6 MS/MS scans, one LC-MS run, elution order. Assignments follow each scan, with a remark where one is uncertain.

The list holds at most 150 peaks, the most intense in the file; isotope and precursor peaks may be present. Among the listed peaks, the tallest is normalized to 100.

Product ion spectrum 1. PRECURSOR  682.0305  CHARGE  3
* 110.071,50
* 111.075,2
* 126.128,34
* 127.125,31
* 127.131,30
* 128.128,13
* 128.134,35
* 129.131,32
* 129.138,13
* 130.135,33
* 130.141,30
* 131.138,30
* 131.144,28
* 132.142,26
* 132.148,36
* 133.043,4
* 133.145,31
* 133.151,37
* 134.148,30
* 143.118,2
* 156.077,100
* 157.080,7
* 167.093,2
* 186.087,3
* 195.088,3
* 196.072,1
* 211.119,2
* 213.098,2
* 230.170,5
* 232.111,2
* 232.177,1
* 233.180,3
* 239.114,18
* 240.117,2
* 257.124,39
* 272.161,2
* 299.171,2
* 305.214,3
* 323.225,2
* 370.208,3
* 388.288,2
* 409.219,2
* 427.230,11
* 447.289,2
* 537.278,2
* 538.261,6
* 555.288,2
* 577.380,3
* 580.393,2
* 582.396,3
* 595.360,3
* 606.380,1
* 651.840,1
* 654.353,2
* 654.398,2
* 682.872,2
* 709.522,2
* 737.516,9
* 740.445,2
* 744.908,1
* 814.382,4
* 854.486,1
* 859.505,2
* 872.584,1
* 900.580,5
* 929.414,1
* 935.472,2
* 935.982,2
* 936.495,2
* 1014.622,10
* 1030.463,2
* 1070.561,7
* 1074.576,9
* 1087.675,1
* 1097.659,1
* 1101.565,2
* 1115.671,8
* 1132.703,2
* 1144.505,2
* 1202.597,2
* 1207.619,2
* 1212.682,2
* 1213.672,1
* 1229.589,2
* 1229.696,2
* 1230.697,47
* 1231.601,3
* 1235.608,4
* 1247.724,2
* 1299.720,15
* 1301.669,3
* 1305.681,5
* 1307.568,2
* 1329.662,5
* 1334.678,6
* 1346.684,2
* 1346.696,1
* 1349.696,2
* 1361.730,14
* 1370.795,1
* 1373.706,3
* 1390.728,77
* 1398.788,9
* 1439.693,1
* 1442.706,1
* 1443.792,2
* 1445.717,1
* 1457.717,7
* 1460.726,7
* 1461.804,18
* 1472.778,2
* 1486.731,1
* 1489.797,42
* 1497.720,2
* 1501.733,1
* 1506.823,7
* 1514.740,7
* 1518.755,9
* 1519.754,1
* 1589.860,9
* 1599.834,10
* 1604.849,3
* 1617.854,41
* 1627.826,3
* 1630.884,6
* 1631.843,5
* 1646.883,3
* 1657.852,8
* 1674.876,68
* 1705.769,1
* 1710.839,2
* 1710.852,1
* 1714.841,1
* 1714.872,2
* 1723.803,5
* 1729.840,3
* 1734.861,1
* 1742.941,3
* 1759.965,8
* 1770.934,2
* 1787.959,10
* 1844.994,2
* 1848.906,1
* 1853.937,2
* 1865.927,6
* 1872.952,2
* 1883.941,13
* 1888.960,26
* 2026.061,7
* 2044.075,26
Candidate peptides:
1. (tmtpro)-K(tmtpro)YNTDC(cam)VQGLTH (firm, 99%)
Molecular formula: C76[13C]14H144N20[15N]4O27S
Cleavages seen: 11 of 11
Source protein: Sodium/potassium-transporting ATPase subunit alpha-3 (Atp1a3, P06687)
Residues: 44-55
Residues whose order the peaks leave open: none
Identified fragments: y1 (156.077), b6 (1390.728), b9 (1674.876), H immonium (110.071), b5 (1230.697), b7 (1489.797), b8 (1617.854), y2 (257.124), reporter (133.151), reporter (132.148), reporter (128.134), reporter (126.128), reporter (130.135), reporter (129.131), reporter (127.125), reporter (133.145), reporter (127.131), reporter (130.141), reporter (134.148), reporter (131.138), reporter (131.144), reporter (132.142), parent (2044.075), a7 (1461.804), y2-H2O (239.114), reporter (129.138), reporter (128.128), y4 (427.230), b10 (1787.959), b8-H2O (1599.834), b3 (1014.622), a8 (1589.860), b1 (737.516), a10 (1759.965), b9-NH3 (1657.852), b4 (1115.671), y1 isotope (157.080), y5-NH3 (538.261), b2 (900.580), C(cam) immonium (133.043), y7 (814.382), y3 (370.208), tag ion (305.214), b6-NH3 (1373.706), int(QG) (186.087), a9 (1646.883), H immonium isotope (111.075), b11-NH3++ (936.495), y11 (1307.568), a1 (709.522), b7-NH3 (1472.778), y5 (555.288), y4-H2O (409.219), y5-H2O (537.278), int(QGL) (299.171), b10-NH3 (1770.934), y2-H2O isotope (240.117), y9 (1030.463), b5-H2O (1212.682), int(GLT) (272.161), y6 (654.353), y10 (1144.505), a4 (1087.675), a2 (872.584), y8 (929.414), b4-H2O (1097.659)

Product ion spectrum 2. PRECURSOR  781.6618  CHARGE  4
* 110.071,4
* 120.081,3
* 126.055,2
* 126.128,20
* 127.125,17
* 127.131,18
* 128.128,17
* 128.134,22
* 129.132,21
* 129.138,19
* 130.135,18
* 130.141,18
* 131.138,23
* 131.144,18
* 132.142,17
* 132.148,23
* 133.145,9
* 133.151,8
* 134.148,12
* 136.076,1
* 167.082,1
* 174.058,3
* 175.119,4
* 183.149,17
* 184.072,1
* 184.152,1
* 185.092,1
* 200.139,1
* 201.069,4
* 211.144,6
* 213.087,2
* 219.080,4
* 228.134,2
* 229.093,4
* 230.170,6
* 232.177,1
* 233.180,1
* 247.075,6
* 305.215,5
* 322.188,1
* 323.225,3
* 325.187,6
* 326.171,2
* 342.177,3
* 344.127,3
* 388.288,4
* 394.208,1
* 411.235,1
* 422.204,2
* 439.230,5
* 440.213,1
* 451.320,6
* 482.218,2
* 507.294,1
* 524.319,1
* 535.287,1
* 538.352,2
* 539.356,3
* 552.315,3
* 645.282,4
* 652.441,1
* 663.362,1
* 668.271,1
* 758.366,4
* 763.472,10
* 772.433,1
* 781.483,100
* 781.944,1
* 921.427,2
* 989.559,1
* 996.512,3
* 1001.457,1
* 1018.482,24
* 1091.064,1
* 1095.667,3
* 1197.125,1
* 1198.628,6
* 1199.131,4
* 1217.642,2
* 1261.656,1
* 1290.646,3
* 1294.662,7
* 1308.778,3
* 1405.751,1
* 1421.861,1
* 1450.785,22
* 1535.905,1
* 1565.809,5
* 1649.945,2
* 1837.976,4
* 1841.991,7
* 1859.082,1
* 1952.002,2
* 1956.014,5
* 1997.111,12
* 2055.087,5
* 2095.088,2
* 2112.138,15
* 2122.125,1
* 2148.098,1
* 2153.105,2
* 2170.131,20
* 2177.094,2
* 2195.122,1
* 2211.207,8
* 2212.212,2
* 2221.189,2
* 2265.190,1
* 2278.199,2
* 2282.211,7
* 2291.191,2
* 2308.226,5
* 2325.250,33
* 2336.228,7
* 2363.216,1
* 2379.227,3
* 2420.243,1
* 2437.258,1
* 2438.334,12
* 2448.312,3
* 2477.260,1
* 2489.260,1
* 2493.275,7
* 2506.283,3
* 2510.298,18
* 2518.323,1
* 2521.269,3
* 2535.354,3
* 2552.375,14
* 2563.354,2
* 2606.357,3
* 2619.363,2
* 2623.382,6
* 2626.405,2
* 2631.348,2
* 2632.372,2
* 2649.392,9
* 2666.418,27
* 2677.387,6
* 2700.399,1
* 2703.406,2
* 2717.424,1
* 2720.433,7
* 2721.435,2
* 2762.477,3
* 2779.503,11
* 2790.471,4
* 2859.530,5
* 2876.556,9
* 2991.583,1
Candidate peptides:
1. MDPLNNINVDK(tmtpro)DK(tmtpro)PYLYC(cam)FR (firm, 99%)
Molecular formula: C128[13C]14H221N31[15N]4O39S2
Cleavages seen: 11 of 19
Source protein: Neurobeachin (Nbea, A0A8I6AP41)
Residues: 257-276
Residues whose order the peaks leave open: M1-D2, L4-K11
Identified fragments: y7 (1018.482), reporter (131.138), reporter (132.148), reporter (128.134), y8 (1450.785), reporter (129.132), reporter (126.128), reporter (129.138), reporter (127.131), reporter (130.141), reporter (130.135), reporter (131.144), reporter (127.125), reporter (128.128), reporter (132.142), reporter (134.148), y16-H2O (2649.392), reporter (133.145), reporter (133.151), b2 (247.075), y13-H2O (2308.226), tag ion (305.215), y9 (1565.809), y18-H2O (2859.530), y4 (645.282), y1 (175.119), y5 (758.366), a2 (219.080), y17-H2O (2762.477), F immonium (120.081), b3 (344.127), y15-H2O (2535.354), y6 (921.427), y3 (482.218), y2 (322.188), b6-NH3 (668.271), Y immonium (136.076), y7-NH3 (1001.457)

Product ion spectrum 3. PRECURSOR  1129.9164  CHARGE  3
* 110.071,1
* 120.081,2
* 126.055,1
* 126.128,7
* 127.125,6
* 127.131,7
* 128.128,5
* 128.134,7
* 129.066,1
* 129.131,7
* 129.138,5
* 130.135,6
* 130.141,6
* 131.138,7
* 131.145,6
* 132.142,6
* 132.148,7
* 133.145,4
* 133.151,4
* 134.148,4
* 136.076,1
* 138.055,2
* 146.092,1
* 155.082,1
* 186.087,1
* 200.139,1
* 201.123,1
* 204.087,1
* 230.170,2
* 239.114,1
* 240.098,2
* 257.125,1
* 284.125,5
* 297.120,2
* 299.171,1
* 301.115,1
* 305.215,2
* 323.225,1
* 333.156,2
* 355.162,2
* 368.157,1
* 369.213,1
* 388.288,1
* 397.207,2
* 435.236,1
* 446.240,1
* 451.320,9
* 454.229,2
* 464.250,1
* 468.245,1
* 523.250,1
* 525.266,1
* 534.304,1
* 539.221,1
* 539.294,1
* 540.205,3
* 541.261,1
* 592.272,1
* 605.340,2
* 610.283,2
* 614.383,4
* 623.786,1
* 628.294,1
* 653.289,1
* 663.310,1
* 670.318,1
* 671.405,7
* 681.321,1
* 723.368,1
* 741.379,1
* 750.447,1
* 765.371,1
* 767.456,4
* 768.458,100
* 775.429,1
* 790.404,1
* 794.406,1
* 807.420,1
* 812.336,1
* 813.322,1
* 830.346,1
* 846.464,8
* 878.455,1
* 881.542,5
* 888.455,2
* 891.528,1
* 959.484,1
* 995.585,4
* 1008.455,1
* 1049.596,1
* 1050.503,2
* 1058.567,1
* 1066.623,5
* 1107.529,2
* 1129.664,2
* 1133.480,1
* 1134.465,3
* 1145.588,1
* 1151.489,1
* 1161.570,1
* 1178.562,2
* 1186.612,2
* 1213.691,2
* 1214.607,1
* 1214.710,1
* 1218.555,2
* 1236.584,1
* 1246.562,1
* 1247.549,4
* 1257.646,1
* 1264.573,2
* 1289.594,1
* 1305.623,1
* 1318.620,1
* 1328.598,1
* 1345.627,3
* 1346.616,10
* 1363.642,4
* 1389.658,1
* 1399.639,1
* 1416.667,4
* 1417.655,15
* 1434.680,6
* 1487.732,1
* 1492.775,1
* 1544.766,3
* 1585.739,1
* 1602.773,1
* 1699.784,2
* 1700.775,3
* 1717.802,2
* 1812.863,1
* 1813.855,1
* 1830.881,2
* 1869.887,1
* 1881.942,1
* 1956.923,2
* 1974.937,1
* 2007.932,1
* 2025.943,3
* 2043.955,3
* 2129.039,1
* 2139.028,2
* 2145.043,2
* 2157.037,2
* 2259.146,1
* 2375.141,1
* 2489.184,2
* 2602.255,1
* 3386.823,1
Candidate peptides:
1. QQGAGDLC(cam)PSHLVAPADLGSSLFANIPGYK(tmtpro) (firm, 99%)
Molecular formula: C144[13C]7H236N38[15N]2O46S
Cleavages seen: 19 of 29
Source protein: Ubiquitin-like modifier-activating enzyme ATG7 (Atg7, Q641Y5)
Residues: 513-542
Residues whose order the peaks leave open: G3-L7, P9-H11, P15-A16, G19-S20, S21-L22
Identified fragments: y4 (768.458), b14-NH3 (1417.655), b13-NH3 (1346.616), y1 (451.320), reporter (132.148), reporter (129.131), reporter (131.138), reporter (126.128), reporter (127.131), y3 (671.405), reporter (128.134), b14 (1434.680), reporter (130.141), reporter (127.125), reporter (132.142), reporter (130.135), reporter (131.145), reporter (128.128), y5 (881.542), reporter (129.138), y7 (1066.623), int(PAD) (284.125), reporter (134.148), y2 (614.383), y6 (995.585), b12-NH3 (1247.549), reporter (133.151), reporter (133.145), b13 (1363.642), b14-H2O (1416.667), b17-NH3 (1700.775), b6-NH3 (540.205), b21-H2O (2043.955), b13-H2O (1345.627), b11-NH3 (1134.465), b3-NH3 (297.120), b20-H2O (1956.923), int(APAD) (355.162), y8 (1213.691), F immonium (120.081), int(PSHLVA) (605.340), b17-H2O (1699.784), b22-H2O (2157.037), b17 (1717.802), b12 (1264.573), int(PADLG) (454.229), int(PADL) (397.207), int(FAN) (333.156), tag ion (305.215), b18 (1830.881), b2-NH3 (240.098), b25-H2O (2489.184), a12 (1236.584), H immonium (110.071), b2 (257.125), b11-H2O (1133.480), b7-NH3 (653.289), int(LFAN) (446.240), b4-NH3 (368.157), b6-H2O (539.221), b23++ (1161.570), b18-H2O (1812.863), int(PSHLV) (534.304), int(PADLGS) (541.261), b8-NH3 (813.322), b18-H2O isotope (1813.855), b8-H2O (812.336), b26-H2O (2602.255), y4-H2O (750.447), b8 (830.346), b16-NH3 (1585.739), int(SL) (201.123), b19-H2O (1869.887), b7 (670.318), b16 (1602.773), b11 (1151.489), b12-H2O (1246.562), int(QG) (186.087), int(GAGD) (301.115), b2-H2O (239.114), int(ANI) (299.171), Y immonium (136.076), b24-H2O (2375.141), y7-NH3 (1049.596), b12-H2O++ (623.786), int(PSHL) (435.236), int(PG) (155.082), int(GA) (129.066), b20 (1974.937)

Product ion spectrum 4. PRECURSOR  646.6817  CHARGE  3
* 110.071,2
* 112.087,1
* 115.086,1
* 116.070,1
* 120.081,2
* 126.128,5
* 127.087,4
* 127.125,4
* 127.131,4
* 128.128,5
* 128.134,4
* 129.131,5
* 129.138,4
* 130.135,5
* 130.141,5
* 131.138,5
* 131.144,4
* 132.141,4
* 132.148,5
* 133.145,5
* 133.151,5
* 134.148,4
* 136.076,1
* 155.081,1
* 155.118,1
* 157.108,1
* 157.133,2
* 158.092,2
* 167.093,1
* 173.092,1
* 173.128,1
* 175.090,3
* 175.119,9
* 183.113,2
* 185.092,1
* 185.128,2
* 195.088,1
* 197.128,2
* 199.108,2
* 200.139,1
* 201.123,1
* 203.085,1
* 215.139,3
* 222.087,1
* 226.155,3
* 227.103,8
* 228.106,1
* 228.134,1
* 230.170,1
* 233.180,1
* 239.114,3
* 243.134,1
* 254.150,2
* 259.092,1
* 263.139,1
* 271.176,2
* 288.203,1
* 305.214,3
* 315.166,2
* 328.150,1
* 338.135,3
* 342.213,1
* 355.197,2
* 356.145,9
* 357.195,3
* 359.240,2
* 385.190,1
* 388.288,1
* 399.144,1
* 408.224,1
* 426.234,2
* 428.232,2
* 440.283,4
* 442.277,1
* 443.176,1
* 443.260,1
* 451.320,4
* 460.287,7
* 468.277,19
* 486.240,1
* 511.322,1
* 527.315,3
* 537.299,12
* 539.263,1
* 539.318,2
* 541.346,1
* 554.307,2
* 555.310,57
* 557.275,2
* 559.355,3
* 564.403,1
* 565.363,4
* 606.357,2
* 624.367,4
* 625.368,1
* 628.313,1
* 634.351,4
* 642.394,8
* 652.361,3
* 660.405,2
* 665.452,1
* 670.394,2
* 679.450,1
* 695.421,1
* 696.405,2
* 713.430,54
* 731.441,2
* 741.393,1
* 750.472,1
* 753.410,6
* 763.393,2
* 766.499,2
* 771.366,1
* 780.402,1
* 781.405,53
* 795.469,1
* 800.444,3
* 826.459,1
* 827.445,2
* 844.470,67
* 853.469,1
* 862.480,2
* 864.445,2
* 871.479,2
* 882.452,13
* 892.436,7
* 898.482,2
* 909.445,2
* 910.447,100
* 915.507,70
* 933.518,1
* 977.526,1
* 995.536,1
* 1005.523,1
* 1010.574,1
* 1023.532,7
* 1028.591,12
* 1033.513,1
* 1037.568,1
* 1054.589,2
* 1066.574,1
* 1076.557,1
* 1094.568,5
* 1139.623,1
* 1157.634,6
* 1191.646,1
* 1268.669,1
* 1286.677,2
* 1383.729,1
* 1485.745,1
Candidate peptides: unassigned

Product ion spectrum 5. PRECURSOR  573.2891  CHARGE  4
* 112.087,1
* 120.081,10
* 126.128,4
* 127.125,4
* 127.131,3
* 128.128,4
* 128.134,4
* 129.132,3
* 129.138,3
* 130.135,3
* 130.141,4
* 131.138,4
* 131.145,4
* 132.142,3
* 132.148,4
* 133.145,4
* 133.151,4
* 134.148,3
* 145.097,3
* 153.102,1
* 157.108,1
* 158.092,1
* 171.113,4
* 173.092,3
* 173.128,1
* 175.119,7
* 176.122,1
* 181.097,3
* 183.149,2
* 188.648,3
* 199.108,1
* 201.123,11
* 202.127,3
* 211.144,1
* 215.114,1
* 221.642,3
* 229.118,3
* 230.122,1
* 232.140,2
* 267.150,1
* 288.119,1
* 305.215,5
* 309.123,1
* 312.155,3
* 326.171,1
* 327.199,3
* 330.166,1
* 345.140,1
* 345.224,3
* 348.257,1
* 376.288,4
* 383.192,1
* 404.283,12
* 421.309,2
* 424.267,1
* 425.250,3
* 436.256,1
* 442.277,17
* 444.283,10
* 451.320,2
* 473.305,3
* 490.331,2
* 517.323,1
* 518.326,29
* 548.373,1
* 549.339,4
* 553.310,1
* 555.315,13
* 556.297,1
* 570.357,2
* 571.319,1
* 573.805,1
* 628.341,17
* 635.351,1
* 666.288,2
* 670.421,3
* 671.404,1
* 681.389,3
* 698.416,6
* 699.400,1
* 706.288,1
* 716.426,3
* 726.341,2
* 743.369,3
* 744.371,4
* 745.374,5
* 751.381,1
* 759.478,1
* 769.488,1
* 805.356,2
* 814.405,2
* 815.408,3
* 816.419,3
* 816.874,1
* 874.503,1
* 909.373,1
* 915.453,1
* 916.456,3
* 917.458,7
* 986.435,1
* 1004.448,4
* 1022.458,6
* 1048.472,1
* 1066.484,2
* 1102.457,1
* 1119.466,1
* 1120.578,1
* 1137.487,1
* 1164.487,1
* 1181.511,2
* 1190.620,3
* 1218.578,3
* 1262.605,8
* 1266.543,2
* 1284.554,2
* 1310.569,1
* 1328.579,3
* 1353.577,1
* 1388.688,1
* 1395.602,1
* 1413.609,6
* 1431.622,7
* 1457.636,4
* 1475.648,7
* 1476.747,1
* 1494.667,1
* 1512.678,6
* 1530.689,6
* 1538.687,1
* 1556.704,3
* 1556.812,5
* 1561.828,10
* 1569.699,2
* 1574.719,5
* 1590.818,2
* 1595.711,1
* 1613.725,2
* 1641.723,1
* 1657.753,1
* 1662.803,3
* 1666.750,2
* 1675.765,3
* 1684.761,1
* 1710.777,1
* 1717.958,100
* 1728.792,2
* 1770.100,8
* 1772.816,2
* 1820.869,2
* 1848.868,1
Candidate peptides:
1. (tmtpro)-VNPTVFFDITADGEPLGR, carrying a calcium ion in place of two protons (+37.947 Da) at an undetermined site (good, 90%)
Identified fragments: b2 (518.326), y4 (442.277), y6 (628.341), b1 (404.283), F immonium (120.081), b8 (1262.605), y13 (1475.648), y1 (175.119), b4-H2O (698.416), y14 (1574.719), tag ion (305.215), y13-H2O (1457.636), reporter (128.134), a1 (376.288), reporter (133.145), reporter (133.151), reporter (126.128), reporter (132.148), reporter (127.125), reporter (130.141), reporter (131.145), reporter (128.128), reporter (131.138), reporter (130.135), y7 (743.369), reporter (127.131), reporter (129.132), b4 (716.426), reporter (129.138), reporter (134.148), reporter (132.142), y4++ (221.642), y14-H2O (1556.704), y4-NH3 (425.250), b12 (1662.803), y12 (1328.579), y15 (1675.765), y3 (345.224), y2 (232.140), a14 (1820.869), y7-NH3 (726.341), a2 (490.331), y11 (1181.511), y8 (814.405), y16 (1772.816), y9 (915.453), y5-H2O (553.310), y5 (571.319), y1-NH3 (158.092), y15-H2O (1657.753), b4-NH3 (699.400), R-NH3 immonium (112.087), int(TAD) (288.119), y12-H2O (1310.569), y1-H2O (157.108), y2-NH3 (215.114), b14 (1848.868), y4-H2O (424.267), y11-NH3 (1164.487), b10 (1476.747), int(TADG) (345.140), y1 isotope (176.122)

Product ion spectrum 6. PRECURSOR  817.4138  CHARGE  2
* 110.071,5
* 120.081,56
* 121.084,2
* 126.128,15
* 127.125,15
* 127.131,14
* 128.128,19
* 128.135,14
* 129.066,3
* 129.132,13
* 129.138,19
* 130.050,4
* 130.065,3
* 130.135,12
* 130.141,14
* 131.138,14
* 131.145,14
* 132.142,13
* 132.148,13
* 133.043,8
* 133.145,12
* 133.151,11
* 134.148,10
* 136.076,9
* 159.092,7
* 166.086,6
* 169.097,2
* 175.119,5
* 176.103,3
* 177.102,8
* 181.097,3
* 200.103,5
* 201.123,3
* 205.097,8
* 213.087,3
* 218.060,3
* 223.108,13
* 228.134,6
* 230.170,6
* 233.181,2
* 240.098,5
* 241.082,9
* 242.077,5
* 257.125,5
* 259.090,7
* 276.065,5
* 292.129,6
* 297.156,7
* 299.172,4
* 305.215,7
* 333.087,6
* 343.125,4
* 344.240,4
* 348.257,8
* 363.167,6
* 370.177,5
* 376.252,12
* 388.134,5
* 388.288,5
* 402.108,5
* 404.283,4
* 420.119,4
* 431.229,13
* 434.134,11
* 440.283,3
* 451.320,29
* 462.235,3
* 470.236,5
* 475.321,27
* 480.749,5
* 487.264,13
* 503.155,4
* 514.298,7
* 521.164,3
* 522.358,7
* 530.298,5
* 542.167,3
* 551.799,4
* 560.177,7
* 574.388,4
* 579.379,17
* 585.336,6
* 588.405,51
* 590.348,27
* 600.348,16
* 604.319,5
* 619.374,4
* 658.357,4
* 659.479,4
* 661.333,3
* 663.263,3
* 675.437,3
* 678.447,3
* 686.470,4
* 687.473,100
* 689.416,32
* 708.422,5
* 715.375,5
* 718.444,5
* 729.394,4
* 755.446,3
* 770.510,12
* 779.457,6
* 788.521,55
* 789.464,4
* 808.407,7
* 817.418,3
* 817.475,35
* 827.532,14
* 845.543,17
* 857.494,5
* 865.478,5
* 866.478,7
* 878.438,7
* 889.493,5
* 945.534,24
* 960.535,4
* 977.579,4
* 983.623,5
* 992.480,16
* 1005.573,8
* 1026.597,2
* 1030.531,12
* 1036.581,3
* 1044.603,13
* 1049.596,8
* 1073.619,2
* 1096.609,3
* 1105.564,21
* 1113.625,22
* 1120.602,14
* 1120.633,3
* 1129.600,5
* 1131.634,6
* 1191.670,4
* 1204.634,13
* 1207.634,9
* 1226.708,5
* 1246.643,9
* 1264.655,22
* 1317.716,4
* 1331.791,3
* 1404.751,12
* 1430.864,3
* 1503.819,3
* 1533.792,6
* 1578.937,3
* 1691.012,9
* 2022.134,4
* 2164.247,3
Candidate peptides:
1. (tmtpro)-AVLVTGC(cam)DSGFGF (firm, 99%)
Molecular formula: C67[13C]7H113N15[15N]2O22S
Cleavages seen: 12 of 12
Source protein: D-beta-hydroxybutyrate dehydrogenase, mitochondrial (Bdh1, P29147)
Residues: 57-69
Residues whose order the peaks leave open: none
Identified fragments: b4 (687.473), F immonium (120.081), b5 (788.521), b3 (588.405), b2 (475.321), b10 (1264.655), reporter (129.138), reporter (128.128), b6 (845.543), reporter (127.125), reporter (126.128), reporter (131.145), b6-H2O (827.532), reporter (128.135), reporter (127.131), b8 (1120.602), reporter (131.138), reporter (130.141), reporter (129.132), reporter (132.142), reporter (132.148), y2 (223.108), reporter (130.135), reporter (133.145), b5-H2O (770.510), b1 (376.252), reporter (133.151), int(TGC(cam)D) (434.134), reporter (134.148), b10-H2O (1246.643), b9 (1207.634), b7 (1005.573), C(cam) immonium (133.043), y2-H2O (205.097), a1 (348.257), parent-H2O++ (808.407), tag ion (305.215), y1 (166.086), int(GC(cam)D) (333.087), int(SGF) (292.129), int(C(cam)D) (276.065), y3 (370.177), a7 (977.579), a4 (659.479), int(GC(cam)DS) (420.119), int(GC(cam)) (218.060), parent++ (817.418), int(VT) (201.123), F immonium isotope (121.084)

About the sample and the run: Organism of origin: Rattus norvegicus. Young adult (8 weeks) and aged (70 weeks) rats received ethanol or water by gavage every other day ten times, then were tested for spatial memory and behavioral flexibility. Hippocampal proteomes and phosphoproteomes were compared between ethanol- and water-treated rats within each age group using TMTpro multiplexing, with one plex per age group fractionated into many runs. Hippocampus homogenized in 8 M urea/HEPES by sonication, reduced with TCEP, alkylated with iodoacetamide, trypsin digested; TMTpro labelled, fractionated, phosphopeptides enriched for phospho runs; analysed on Q Exactive HF. Sample conditions: material: hippocampus; time: young adult (8 weeks old at start); tmt mix: ethanol gavage and water gavage rats; fraction: 6. Digestion of the proteins employed trypsin. Instrument of acquisition: Q Exactive HF.